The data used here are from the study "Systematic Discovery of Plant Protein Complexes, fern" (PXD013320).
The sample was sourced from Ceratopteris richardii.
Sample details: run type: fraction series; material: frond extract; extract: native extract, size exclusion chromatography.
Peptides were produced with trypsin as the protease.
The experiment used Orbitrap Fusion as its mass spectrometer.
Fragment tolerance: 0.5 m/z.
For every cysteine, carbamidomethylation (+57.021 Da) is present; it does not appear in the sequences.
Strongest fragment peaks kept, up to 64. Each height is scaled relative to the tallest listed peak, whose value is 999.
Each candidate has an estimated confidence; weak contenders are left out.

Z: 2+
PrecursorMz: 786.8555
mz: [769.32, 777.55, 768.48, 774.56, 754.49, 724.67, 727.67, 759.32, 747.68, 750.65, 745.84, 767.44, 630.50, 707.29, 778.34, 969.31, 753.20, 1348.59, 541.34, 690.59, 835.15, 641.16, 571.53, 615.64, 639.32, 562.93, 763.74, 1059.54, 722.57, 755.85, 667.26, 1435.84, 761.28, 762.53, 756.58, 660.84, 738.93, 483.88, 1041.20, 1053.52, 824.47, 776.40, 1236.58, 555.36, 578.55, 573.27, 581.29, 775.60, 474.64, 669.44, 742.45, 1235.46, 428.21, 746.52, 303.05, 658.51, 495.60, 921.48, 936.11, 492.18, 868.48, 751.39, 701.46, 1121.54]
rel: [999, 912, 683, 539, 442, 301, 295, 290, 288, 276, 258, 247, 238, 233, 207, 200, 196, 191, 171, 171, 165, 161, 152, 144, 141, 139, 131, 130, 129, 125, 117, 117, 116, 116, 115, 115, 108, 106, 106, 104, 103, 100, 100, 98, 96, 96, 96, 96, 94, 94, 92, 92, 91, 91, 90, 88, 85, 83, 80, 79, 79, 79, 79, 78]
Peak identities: 1235.46 y10 | 1348.59 y11 +I | 1435.84 y12 +S | 824.47 b7 | 777.55 parent-H2O++
Proposed sequence: HSIDLEEESEQEK
Confidence: 0.90
Lower-ranked matches: nothing close
PTMs: none; Chemical formula: C64H101N17O29; Calculated mass: 1571.6951 Da; Mass error: +0.8 ppm; Intensity explained: 12%; Cleavages seen: 4 of 12; Organism: Ceratopteris richardii; Order taken from the database: D4-E7, E8-K13